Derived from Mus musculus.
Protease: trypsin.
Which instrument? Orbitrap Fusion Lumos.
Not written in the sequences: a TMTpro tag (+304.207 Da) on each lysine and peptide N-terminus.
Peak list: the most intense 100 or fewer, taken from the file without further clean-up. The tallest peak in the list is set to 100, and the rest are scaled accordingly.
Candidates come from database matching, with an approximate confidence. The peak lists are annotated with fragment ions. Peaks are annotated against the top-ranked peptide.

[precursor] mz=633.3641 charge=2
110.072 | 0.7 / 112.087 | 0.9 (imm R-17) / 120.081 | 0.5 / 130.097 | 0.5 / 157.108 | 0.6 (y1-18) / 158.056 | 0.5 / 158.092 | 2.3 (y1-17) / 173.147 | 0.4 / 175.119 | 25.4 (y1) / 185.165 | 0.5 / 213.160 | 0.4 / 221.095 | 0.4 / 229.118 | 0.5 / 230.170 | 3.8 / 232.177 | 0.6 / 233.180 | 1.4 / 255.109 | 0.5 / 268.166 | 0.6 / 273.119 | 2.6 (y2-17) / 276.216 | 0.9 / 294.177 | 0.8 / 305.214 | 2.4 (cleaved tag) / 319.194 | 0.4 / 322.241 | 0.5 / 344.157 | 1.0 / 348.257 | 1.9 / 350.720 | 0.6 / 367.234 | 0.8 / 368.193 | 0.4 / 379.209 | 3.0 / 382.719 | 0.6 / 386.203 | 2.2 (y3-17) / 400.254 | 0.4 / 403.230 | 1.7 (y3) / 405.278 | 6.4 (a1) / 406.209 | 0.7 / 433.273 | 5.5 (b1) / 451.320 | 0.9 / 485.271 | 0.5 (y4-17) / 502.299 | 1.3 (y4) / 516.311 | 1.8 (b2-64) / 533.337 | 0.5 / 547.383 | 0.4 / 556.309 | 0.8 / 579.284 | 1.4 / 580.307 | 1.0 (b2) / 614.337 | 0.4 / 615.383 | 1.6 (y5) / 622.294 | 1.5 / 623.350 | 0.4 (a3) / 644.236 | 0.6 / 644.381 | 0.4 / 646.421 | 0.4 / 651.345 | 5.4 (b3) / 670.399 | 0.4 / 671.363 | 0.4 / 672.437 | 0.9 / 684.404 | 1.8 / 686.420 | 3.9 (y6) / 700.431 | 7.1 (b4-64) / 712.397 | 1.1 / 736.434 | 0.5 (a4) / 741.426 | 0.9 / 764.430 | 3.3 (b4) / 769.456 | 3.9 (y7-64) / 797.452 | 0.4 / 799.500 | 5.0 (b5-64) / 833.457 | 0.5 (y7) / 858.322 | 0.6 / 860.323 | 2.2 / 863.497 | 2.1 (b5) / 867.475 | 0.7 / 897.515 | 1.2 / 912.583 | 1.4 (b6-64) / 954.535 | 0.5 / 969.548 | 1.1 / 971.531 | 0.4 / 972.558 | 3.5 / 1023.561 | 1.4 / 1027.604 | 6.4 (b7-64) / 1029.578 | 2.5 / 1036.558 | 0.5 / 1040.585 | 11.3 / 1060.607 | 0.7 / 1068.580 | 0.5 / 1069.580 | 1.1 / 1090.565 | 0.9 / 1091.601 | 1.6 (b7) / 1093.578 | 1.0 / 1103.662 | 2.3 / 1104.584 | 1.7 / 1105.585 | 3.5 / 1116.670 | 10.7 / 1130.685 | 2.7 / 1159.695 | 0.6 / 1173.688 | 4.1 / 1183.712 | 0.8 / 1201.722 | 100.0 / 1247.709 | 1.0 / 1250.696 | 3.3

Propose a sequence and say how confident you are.
QM[Oxidation]ALVLDR [confident]

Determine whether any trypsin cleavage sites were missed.
No missed cleavages.

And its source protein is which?
Triokinase/FMN cyclase (Tkfc, Q8VC30), residues 373 to 380.